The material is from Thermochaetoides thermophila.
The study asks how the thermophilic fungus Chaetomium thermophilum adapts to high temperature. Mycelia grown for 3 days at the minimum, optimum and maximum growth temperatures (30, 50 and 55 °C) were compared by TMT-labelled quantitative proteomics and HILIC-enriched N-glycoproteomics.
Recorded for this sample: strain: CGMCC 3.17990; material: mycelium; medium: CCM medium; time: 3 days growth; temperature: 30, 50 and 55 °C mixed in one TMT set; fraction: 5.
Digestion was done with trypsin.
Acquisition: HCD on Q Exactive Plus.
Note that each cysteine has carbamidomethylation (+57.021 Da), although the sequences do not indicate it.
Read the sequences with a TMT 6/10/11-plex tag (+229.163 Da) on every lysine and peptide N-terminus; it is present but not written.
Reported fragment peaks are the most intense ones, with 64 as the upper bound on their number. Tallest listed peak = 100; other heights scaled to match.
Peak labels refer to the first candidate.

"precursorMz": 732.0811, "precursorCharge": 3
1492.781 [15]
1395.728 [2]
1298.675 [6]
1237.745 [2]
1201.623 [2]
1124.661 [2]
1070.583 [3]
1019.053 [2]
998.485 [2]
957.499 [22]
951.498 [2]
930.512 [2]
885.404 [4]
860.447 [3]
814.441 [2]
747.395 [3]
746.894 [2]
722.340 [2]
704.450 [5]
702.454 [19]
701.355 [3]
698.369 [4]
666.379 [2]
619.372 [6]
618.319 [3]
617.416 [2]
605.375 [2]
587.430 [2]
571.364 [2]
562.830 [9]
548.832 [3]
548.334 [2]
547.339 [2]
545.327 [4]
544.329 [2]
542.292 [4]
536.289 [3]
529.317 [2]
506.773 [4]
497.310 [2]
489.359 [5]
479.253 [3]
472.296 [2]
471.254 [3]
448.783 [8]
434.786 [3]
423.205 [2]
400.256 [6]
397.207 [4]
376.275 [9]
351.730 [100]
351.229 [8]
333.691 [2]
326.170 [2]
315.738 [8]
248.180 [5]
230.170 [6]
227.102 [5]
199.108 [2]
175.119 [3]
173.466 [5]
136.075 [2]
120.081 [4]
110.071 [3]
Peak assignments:
  175.119 y1 +R
  618.319 y5
  860.447 y7 +EL
  957.499 y8 +P
  479.253 y8^2
  1070.583 y9 +L
  1201.623 y10 +M
  1298.675 y11 +P
  1395.728 y12 +P
  698.369 y12^2
  1492.781 y13 +P
  746.894 y13^2
  587.430 b1 +K
  702.454 b2 +D
  351.730 b2^2
  400.256 b3^2 +P
  448.783 b4^2 +P
  497.310 b5^2 +P
  1124.661 b6 +M
  562.830 b6^2
  1237.745 b7 +L
  619.372 b7^2
  199.108 internal PE-CO
  227.102 internal PE
  423.205 internal PPPM
  536.289 internal PPPML
  230.170 tag ion
  747.395 y13^2 13C
Call: KDPPPMLPELSELNR [99%]
Modifications: only the fixed ones
Formula: C92[13C]8H166N22[15N]2O28S
Precursor mass error: -0.8 ppm
Matched intensity: 68%
Taxon: Chaetomium thermophilum
Measured neutral mass: 2193.221 Da
Order not fixed by the main ion series: E9-L10, S11-N14